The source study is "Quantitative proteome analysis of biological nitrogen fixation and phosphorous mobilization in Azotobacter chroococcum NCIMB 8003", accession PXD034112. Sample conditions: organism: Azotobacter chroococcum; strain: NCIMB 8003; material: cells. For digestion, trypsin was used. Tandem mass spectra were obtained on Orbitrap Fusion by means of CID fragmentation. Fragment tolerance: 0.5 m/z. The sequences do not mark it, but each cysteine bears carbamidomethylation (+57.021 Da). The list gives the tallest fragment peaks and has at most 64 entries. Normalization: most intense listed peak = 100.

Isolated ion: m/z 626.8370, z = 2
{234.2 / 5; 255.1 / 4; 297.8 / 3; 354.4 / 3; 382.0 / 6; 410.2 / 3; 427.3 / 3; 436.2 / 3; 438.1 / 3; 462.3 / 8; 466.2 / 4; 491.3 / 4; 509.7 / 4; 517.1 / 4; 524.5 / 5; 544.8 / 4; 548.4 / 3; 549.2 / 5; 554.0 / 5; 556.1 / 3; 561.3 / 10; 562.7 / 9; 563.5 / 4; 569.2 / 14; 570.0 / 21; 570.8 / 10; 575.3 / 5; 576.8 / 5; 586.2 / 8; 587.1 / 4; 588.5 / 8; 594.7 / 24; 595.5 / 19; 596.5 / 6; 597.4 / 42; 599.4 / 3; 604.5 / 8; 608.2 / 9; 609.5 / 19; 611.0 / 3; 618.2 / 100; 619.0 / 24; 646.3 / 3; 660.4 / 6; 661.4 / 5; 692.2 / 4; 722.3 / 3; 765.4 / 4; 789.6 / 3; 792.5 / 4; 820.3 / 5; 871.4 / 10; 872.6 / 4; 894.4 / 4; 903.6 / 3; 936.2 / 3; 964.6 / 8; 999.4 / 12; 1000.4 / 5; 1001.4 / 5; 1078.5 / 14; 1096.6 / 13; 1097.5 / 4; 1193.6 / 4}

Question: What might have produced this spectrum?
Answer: RPGAPGQTAGANR
Posterior probability: 0.99

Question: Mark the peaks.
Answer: 871.4 = y9, 436.2 = y9^2, 999.4 = y11, 1096.6 = y12, 382.0 = b4, 765.4 = b8, 964.6 = b11, 1078.5 = b12, 462.3 = b5-NH3, 646.3 = b7-H2O, 618.2 = prec-H2O^2, 1000.4 = y11 M+1, 1097.5 = y12 M+1

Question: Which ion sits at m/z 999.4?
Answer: m/z: 999.4 | Ion: y11 | Description: the last 11 residues (GAPGQTAGANR), charge 1+

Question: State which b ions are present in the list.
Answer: b4, b8, b11 and b12.

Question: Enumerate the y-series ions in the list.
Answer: y9, y11 and y12.